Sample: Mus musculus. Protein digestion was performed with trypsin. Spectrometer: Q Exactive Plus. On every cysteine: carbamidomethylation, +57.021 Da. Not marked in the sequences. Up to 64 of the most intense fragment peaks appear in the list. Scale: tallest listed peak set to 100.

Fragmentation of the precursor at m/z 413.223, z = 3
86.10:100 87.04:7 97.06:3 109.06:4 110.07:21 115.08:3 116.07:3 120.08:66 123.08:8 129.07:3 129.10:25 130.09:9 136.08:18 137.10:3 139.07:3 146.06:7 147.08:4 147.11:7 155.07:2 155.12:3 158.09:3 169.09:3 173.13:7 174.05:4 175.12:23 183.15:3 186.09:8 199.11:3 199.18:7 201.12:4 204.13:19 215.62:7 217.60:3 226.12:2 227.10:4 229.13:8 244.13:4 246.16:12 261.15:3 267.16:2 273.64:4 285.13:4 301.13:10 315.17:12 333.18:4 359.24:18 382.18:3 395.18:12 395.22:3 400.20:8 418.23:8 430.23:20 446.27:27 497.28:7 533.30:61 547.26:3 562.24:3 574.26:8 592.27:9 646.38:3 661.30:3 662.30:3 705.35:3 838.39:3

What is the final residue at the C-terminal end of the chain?
R, that is, arginine.

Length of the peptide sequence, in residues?
The peptide has 11 residues.

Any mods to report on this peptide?
Yes, report oxidation to kynurenine on W3.

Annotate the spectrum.
86.10: Imm-L/I | 158.09: y1-NH3 | 173.13: int. LS-CO | 175.12: y1 | 201.12: int. LS | 217.60: b3++ | 226.12: b2-H2O | 227.10: b2-NH3 | 229.13: y2-NH3 | 244.13: b2 | 246.16: y2 | 267.16: y5++ | 359.24: y3 | 446.27: y4 | 533.30: y5 | 574.26: b5-H2O | 592.27: b5 | 646.38: y6 | 705.35: b6

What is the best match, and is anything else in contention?
1. KDW(+3.99)SALSSLAR | 0.90

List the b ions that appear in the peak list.
b2, b3, b5 and b6.